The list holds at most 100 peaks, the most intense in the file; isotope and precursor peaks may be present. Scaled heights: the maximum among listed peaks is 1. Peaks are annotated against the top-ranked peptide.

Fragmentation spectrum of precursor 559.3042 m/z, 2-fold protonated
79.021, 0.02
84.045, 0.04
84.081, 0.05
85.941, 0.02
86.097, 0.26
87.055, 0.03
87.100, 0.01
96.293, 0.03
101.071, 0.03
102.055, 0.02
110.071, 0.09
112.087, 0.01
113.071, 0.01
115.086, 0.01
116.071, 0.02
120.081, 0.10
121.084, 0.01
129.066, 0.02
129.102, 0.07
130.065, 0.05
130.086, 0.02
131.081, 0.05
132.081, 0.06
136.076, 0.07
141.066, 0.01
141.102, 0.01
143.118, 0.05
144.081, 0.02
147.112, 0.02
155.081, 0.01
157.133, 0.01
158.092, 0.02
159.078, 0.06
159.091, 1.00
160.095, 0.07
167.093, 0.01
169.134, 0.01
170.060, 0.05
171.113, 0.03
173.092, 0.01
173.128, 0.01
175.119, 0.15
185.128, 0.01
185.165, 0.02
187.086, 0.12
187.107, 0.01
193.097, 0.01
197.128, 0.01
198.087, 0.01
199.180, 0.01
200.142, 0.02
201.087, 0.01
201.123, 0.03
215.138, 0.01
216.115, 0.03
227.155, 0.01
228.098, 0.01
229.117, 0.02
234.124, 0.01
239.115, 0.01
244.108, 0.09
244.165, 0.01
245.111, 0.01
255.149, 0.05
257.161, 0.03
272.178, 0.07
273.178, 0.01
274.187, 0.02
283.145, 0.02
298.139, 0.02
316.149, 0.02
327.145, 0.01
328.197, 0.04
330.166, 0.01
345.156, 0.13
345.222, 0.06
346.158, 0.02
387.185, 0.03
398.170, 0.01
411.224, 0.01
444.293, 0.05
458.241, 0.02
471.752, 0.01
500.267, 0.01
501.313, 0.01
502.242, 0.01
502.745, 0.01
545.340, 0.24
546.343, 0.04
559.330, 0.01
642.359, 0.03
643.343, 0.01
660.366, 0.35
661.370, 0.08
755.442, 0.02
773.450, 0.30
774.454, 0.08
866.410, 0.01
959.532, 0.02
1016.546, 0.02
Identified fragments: 175.119 y_1 +R, 274.187 y_2 +V, 345.222 y_3 +A, 444.293 y_4 +V, 545.340 y_5 +T, 660.366 y_6 +D, 773.450 y_7 +L, 959.532 y_8 +W, 1016.546 y_9 +G, 159.078 b_2 +TG, 345.156 b_3 +W, 458.241 b_4 +L, 158.092 y_1-17, 257.161 y_2-17, 328.197 y_3-17, 642.359 y_6-18, 643.343 y_6-17, 755.442 y_7-18, 471.752 y_8-17^2, 500.267 y_9-17^2, 141.066 b_2-18, 327.145 b_3-18, 131.081 a_2, 143.118 internal VA-28, 171.113 internal VA, 173.128 internal TV-28, 201.123 internal TV, 216.115 internal GW-28, 229.117 internal LD, 244.108 internal GW, 298.139 internal DTV-18, 316.149 internal DTV, 330.166 internal LDT, 387.185 internal DTVA, 86.097 Imm-L/I, 112.087 Imm-R-17, 159.091 Imm-W, 87.100 Imm-L/I iso1, 160.095 Imm-W iso1, 245.111 internal GW iso1, 346.158 b_3 iso1, 546.343 y_5 iso1, 661.370 y_6 iso1, 774.454 y_7 iso1
Call: TGWLDTVAVR
Confidence: firm, 99%
Molecular formula: C50H80N14O15 | Theoretical neutral mass: 1116.5928 Da | Precursor mass error: +1.0 ppm | Explained intensity: 71% | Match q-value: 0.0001 | From protein: Adenylosuccinate synthetase (purA, P0A7D6) | Residues: 308-317 | Residues the ladder does not order: none

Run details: The sample is from Escherichia coli. Proteins were proteolysed with trypsin. The instrument in this experiment was Q Exactive; ions were fragmented by HCD.